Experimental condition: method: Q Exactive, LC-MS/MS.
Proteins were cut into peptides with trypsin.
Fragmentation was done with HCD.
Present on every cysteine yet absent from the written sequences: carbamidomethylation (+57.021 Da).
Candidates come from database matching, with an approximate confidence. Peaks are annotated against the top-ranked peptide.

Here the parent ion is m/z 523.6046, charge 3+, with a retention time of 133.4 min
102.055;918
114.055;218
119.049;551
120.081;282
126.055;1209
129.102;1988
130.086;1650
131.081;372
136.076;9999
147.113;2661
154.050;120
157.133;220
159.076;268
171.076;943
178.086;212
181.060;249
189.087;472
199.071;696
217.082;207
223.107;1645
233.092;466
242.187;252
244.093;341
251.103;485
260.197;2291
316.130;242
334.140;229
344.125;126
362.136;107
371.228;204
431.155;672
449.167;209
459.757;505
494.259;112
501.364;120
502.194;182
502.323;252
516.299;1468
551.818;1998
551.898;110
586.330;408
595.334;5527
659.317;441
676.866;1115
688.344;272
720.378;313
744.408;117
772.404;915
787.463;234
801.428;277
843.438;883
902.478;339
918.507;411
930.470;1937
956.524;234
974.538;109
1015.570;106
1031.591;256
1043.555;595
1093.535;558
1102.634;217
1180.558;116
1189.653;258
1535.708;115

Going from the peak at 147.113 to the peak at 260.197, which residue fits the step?
A difference of 113.084 is observed; it matches leucine or isoleucine (L/I), residue mass 113.084.

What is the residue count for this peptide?
Its length is 13 residues.

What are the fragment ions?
[(147.113, "y1"), (260.197, "y2"), (502.323, "y4"), (787.463, "y6"), (918.507, "y7"), (459.757, "y7++"), (1031.591, "y8"), (516.299, "y8++"), (1102.634, "y9"), (551.818, "y9++"), (1189.653, "y10"), (595.334, "y10++"), (676.866, "y11++"), (720.378, "y12++"), (217.082, "b2"), (1180.558, "b10"), (129.102, "y1-H2O"), (130.086, "y1-NH3"), (242.187, "y2-H2O"), (371.228, "y3-H2O"), (586.330, "y10-H2O++"), (199.071, "b2-H2O"), (362.136, "b3-H2O"), (449.167, "b4-H2O"), (102.055, "a1"), (189.087, "a2"), (131.081, "internal SA-CO"), (159.076, "internal SA"), (223.107, "internal SY-CO"), (233.092, "internal SY-H2O"), (251.103, "internal SY"), (136.076, "immonium Y")]

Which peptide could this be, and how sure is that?
ESYSALMRELELK
Match probability: 0.99
Runners-up: none

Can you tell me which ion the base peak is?
m/z 136.076 is labelled immonium Y, which refers to the immonium ion of tyrosine.

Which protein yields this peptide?
Plectin (PLEC, Q15149), residues 793 to 805.

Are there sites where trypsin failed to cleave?
Missed sites: 1, after R8.